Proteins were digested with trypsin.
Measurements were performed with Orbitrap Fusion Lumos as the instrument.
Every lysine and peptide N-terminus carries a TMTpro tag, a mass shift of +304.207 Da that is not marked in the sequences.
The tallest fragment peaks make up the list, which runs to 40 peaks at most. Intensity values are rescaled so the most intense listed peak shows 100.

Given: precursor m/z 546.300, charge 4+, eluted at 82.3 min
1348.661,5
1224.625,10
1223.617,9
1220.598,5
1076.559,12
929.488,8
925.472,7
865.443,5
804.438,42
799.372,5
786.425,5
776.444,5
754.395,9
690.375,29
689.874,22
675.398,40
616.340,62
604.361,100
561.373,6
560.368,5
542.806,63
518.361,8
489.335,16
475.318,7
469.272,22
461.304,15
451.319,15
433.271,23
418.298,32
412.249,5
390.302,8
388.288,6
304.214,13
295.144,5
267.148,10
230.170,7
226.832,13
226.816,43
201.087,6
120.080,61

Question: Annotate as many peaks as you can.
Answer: 120.08 immonium F | 201.09 AE internal | 267.15 FF-CO internal | 295.14 FF internal | 304.21 y(2)^2+ | 390.30 a(1) | 412.25 y(4)^2+ | 418.30 b(1) | 451.32 y(1) | 469.27 y(5)^2+ | 489.34 b(2) | 542.81 y(6)^2+ | 604.36 b(3) | 616.34 y(7)^2+ | 675.40 b(4) | 689.87 y(8)^2+ | 690.38 y(8)^2+ iso1 | 754.40 y(9)^2+ | 776.44 a(5) | 786.43 b(5)-H2O | 804.44 b(5)

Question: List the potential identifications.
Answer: {"LADAEFFFNTDRK": "99%"}

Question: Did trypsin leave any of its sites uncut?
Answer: The missed-cleavage count is 1, with no cut after R12.